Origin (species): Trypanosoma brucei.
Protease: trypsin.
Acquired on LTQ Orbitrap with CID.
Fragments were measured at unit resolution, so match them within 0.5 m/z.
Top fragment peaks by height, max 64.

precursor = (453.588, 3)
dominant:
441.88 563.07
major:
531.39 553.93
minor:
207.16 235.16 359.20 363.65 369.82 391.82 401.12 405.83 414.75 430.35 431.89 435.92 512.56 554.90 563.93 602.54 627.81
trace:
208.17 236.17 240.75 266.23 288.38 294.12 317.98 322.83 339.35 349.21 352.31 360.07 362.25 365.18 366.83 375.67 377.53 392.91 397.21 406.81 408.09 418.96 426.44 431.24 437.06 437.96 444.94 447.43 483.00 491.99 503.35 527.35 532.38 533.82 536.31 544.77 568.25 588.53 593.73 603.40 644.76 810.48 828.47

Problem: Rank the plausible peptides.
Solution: SFTIHELTAALR
P(correct): 99%
Close rivals: none in contention

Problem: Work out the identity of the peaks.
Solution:
288.38,y2 +LR
359.20,y3 +A
430.35,y4 +A
531.39,y5 +T
322.83,y6^2 +L
512.56,y9^2 +IHE
563.07,y10^2 +T
235.16,b2 +SF
828.47,b7
553.93,y10-H2O^2
405.83,b7-H2O^2
207.16,a2
532.38,y5 13C

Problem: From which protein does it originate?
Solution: Branched-chain amino acid aminotransferase, putative (30M24.285, Q586R0), residues 288 to 299 (not unique: other genes encoding it, 1).